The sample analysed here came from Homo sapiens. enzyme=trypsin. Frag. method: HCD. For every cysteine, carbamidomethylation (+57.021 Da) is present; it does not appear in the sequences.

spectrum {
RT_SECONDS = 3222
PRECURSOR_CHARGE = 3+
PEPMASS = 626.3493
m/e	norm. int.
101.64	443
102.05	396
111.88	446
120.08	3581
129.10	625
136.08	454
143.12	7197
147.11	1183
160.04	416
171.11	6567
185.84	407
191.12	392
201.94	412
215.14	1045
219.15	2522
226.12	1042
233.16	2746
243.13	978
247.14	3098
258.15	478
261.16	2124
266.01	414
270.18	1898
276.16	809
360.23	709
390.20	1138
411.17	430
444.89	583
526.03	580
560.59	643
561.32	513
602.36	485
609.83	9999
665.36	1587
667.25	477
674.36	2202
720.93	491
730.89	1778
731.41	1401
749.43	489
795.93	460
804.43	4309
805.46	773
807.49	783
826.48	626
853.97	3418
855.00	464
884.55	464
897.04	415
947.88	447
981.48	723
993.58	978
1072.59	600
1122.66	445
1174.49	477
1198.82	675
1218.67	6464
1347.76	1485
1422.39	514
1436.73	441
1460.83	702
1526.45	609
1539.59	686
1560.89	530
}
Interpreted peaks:
- y1 +K, 147.11
- y2 +E, 276.16
- y8^2, 561.32
- y9 +P, 1218.67
- y9^2, 609.83
- y10^2 +E, 674.36
- y11^2 +L, 730.89
- y12^2 +F, 804.43
- y13^2 +V, 853.97
- b2 +AV, 171.11
- b3 +V, 270.18
- y1-H2O, 129.10
- y2-H2O, 258.15
- y10-H2O^2, 665.36
- y12-NH3^2, 795.93
- a2, 143.12
- internal-LE-CO, 215.14
- internal-VF-CO, 219.15
- internal-PQ, 226.12
- internal-FL-CO, 233.16
- internal-LE, 243.13
- internal-VF, 247.14
- internal-FL, 261.16
- internal-VFL, 360.23
- internal-FLE, 390.20
- Imm-E, 102.05
- Imm-F, 120.08
- Imm-Y, 136.08
Possible identities:
1. AVVFLEPQWYRVLEK, 99%
Modifications: none
Elemental formula: C91H137N21O22
Matched intensity: 76%
Bonds covered: 8 of 14
Taxon: Homo sapiens
Stretches of unproven order: A1-V2, Q8-L13